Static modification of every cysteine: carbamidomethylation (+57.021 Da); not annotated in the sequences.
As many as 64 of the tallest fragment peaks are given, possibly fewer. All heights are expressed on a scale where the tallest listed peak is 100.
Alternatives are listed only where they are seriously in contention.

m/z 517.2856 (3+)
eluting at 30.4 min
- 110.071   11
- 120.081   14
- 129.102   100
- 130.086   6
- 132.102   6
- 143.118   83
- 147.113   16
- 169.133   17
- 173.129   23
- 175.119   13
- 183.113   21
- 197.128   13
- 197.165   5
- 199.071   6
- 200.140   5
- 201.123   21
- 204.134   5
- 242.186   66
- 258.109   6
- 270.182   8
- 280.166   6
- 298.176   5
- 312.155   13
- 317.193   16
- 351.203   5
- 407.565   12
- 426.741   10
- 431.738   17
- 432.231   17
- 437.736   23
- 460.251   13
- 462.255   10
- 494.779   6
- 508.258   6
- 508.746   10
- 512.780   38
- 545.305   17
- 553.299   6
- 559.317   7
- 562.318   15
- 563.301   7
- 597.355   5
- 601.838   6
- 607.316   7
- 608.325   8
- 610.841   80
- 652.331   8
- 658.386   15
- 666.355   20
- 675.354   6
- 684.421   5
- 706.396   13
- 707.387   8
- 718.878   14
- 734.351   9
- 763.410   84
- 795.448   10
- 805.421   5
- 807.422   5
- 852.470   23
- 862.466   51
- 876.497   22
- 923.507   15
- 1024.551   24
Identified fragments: H immonium = 110.071 | a2 = 173.129 | y1 = 175.119 | b2-H2O = 183.113 | b2 = 201.123 | internal-N(deam)AA = 258.109 | internal-PVT-H2O = 280.166 | internal-PVT = 298.176 | b3-H2O = 312.155 | y3 = 317.193 | y12^3+ = 407.565 | y8^2+ = 426.741 | y9^2+ = 462.255 | y10^2+ = 512.780 | y5 = 545.305 | y11^2+ = 562.318 | y12-H2O^2+ = 601.838 | b12-H2O^2+ = 608.325 | y12^2+ = 610.841 | y6 = 658.386 | y13-H2O^2+ = 666.355 | y14^2+ = 718.878 | y7 = 795.448 | y8 = 852.470 | y9 = 923.507 | y10 = 1024.551
Peptide call: LSEPVTAGHLIN(deam)AAR
How sure: 0.98
Competing matches: none found
Calculated mass: 1548.8260 Da
Share of listed intensity explained: 39%
Bond coverage: 12 of 14
Observed mass: 1548.835 Da

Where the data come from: Sampled organism(s): Scophthalmus maximus. Turbot were injected intraperitoneally with PBS, live Edwardsiella piscicida EIB202, or inactivated EIB202 to test how immune stimulation changes the liver lipid droplet proteome. Liver lipid droplets were isolated 48 hours after injection and analysed by label-free quantitative proteomics. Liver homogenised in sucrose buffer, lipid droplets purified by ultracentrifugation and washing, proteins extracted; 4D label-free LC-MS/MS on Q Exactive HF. Enzymatic digestion was performed using trypsin. Measured on Q Exactive HF (HCD).